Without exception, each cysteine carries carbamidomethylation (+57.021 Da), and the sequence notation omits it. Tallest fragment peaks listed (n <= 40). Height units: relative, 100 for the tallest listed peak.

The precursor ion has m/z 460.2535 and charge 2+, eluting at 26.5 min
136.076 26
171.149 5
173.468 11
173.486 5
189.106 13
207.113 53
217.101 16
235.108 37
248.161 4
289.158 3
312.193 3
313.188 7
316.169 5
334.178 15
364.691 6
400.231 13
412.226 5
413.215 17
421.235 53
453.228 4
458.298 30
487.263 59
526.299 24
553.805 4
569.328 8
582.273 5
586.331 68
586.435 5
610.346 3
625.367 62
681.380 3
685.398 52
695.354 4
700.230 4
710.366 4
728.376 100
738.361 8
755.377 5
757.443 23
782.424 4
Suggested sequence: SFVVSGPAR
Assignment confidence: 99%
Not ruled out: none
Modifications: none
Molecular formula: C41H66N12O12
Theoretical neutral mass: 918.4923 Da
Error: +0.1 ppm
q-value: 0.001
Protein match: Fatty acid synthase subunit beta (fas1, B6K5Y1)
Protein positions: 376-384
Taxon: Schizosaccharomyces japonicus
Precursor neutral mass: 918.492 Da
Peak labels:
400.231 → y4
487.263 → y5
586.331 → y6
685.398 → y7
235.108 → b2
334.178 → b3
316.169 → b3-H2O
207.113 → a2

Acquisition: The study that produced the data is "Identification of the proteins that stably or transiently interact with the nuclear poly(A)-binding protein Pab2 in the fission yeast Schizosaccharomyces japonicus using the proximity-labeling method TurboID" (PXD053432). This sample is of Schizosaccharomyces japonicus origin. Sample details: material: vegetative cells; genotype: parental strain (untagged); treatment: no bait (parental control); extract: streptavidin enrichment of biotinylated proteins. Proteins were proteolysed with trypsin. Spectra from Orbitrap Fusion, fragmentation method HCD.